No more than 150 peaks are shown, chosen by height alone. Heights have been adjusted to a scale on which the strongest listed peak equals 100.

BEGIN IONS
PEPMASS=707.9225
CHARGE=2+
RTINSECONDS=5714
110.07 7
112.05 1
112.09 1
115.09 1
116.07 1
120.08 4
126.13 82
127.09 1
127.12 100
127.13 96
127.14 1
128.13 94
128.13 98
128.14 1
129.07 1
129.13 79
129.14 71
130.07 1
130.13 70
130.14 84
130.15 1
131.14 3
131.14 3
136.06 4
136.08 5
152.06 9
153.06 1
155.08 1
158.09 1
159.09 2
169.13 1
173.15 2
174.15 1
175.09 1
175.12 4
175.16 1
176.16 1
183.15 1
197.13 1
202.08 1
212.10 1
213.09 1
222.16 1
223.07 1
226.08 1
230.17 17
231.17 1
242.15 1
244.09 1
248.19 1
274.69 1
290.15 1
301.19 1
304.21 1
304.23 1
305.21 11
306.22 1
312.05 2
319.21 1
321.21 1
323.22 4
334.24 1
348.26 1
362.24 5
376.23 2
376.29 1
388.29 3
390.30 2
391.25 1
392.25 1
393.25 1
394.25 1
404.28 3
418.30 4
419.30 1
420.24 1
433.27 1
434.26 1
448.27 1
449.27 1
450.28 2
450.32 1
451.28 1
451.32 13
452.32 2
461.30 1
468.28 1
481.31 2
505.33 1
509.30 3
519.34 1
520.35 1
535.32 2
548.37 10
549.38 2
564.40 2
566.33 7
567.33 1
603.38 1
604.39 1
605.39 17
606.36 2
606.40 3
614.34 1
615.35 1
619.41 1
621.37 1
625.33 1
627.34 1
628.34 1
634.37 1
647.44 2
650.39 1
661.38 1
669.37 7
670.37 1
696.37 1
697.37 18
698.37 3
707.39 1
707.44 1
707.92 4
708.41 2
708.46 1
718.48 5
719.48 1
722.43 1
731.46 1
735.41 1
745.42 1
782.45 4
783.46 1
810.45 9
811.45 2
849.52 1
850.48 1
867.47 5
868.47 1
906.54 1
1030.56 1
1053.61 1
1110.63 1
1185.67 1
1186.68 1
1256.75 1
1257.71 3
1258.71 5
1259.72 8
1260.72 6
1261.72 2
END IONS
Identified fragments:
451.32 y1
548.37 y2
605.39 y3
718.48 y4
849.52 y5
906.54 y6
1053.61 y7
362.24 b1
509.30 b2
566.33 b3
697.37 b4
810.45 b5
867.47 b6
334.24 a1
481.31 a2
669.37 a4
782.45 a5
707.92 precursor(2+)
120.08 immonium F
305.21 intact tag
126.13 reporter
127.12 reporter
127.13 reporter
127.14 reporter
128.13 reporter
128.13 reporter
128.14 reporter
129.13 reporter
129.14 reporter
130.13 reporter
130.14 reporter
131.14 reporter
131.14 reporter
306.22 intact tag 13C
452.32 y1 13C
549.38 y2 13C
567.33 b3 13C
606.40 y3 13C
670.37 a4 13C
698.37 b4 13C
719.48 y4 13C
783.46 a5 13C
811.45 b5 13C
868.47 b6 13C
Peptide call: [TMTpro]-GFGMIGPK[TMTpro]
P(correct): 99%
Not ruled out: n/a
Modified residues: a TMTpro tag on the N-terminus and a TMTpro tag on K8
Chemical formula: C53[13C]14H109N11[15N]4O15S
Theoretical neutral mass: 1413.8299 Da
Mass error: +0.4 ppm
Backbone bonds with an ion: 7 of 7
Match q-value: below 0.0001
Protein match: Transmembrane protein 214 (TMEM214, Q6NUQ4)
Organism: Homo sapiens
Observed mass: 1413.830 Da
Stretches of unproven order: none

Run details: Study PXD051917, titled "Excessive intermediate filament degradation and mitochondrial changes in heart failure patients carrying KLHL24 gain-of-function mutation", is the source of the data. Species sampled: Homo sapiens. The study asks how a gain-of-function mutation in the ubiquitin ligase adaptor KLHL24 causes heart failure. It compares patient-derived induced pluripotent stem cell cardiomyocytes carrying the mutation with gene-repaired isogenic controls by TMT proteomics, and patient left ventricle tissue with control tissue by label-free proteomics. Digestion enzyme: trypsin. MS/MS on Orbitrap Exploris 480, fragmentation by HCD.